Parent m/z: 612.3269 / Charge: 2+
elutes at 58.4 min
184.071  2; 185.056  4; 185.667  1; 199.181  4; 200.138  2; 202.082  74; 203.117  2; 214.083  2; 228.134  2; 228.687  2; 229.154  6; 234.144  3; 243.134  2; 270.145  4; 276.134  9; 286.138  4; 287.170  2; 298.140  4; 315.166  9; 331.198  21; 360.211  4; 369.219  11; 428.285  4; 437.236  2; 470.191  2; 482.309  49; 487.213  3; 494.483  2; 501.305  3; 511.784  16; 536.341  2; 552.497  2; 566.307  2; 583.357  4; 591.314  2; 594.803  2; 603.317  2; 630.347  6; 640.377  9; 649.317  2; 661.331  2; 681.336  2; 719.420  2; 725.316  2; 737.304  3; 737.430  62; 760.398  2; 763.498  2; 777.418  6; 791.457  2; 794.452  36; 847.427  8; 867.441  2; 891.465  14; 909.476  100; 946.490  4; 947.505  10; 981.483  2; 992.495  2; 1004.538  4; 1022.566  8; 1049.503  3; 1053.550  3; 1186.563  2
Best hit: SNIN[+0.9840]GPGTPRPL
P(correct): 99%
Mods: deamidation on N4; Chemical formula: C52H86N16O18; Mass error: +7.1 ppm; Intensity explained: 77%; Bond coverage: 8 of 11; Protein's organism: Homo sapiens; Measured neutral mass: 1222.639 Da; Stretches of unproven order: S1-N2, P9-R10, P11-L12
Matched peaks:
229.154: y2+
482.309: y4+
583.357: y5+
640.377: y6+
737.430: y7+
369.219: y7++
794.452: y8+
909.476: y9+
1022.566: y10+
511.784: y10++
202.082: b2+
315.166: b3+
487.213: b5+
719.420: y7-H2O+
360.211: y7-H2O++
777.418: y8-NH3+
891.465: y9-H2O+
184.071: b2-H2O+
185.056: b2-NH3+
298.140: b3-NH3+
470.191: b5-NH3+
725.316: b8-NH3+
287.170: a3+
603.317: p-H2O++
200.138: internal-NI-CO
228.134: internal-NI
286.138: internal-IN[+0.9840]G

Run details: The specimen is from Homo sapiens. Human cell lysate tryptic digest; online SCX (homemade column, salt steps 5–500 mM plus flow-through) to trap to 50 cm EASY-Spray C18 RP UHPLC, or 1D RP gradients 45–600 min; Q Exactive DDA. Experimental condition: run type: fraction series; material: cell lysate tryptic digest; method: 2D SCX-RP UHPLC-MS/MS, long gradients; fraction: SCX 20 mM salt step. Peptides were fragmented with HCD.